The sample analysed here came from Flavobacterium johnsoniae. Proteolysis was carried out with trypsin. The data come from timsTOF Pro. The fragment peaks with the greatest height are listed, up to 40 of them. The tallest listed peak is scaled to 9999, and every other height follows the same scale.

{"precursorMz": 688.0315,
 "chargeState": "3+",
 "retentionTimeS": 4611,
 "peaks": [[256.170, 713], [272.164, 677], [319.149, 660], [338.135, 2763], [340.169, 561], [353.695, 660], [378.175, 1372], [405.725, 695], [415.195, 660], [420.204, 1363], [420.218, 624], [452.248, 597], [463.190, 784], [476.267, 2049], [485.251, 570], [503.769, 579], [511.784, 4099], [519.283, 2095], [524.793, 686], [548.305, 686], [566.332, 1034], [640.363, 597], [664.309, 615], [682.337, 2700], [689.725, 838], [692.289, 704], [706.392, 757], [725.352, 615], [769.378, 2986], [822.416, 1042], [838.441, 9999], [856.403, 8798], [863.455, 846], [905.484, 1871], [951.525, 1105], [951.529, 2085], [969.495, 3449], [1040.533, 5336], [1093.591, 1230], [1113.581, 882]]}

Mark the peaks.
838.441 b8; 856.403 y8; 1040.533 y10; 969.495 y9; 769.378 y7; 338.135 SSY internal; 682.337 y6; 519.283 y5; 420.204 y4; 1093.591 b11; 951.525 b9; 566.332 b5; 706.392 b7-H2O; 485.251 y9(2+)

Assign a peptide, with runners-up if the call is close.
IPNQISANIAAISSYVDASK
Match confidence: confident
Also possible: n/a